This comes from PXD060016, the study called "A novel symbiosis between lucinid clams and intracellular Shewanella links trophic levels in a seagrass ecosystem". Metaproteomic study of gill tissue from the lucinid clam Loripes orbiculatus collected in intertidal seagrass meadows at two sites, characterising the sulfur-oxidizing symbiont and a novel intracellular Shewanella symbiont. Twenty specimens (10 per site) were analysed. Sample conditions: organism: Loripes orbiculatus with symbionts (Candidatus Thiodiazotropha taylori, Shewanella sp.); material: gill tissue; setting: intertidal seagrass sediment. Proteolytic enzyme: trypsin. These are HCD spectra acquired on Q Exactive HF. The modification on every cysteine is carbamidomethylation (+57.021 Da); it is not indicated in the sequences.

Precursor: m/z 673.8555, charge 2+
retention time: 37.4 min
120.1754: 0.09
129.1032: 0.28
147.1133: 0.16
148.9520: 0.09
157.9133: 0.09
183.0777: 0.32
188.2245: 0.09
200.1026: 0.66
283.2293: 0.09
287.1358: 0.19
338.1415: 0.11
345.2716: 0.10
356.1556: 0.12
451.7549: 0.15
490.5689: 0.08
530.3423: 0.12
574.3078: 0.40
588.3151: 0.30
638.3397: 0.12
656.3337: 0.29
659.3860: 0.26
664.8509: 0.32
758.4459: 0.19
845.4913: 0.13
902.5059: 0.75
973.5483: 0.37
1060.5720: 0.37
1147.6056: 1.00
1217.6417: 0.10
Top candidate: AQSSAGSVENLRK (prob. 0.99)
Modifications: none; Formula: C54H95N19O21; Theoretical neutral mass: 1345.6950 Da; Precursor error: +1.1 ppm; Matched intensity: 81%; Backbone bonds with an ion: 10 of 12; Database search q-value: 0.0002; Precursor neutral mass: 1345.696 Da
Fragment ions:
mz,ion
147.1133,y1
530.3423,y4
659.3860,y5
758.4459,y6
845.4913,y7
902.5059,y8
451.7549,y8++
973.5483,y9
1060.5720,y10
1147.6056,y11
574.3078,y11++
638.3397,y12++
200.1026,b2
287.1358,b3
129.1032,y1-H2O
183.0777,b2-NH3
356.1556,b4-H2O
664.8509,p-H2O++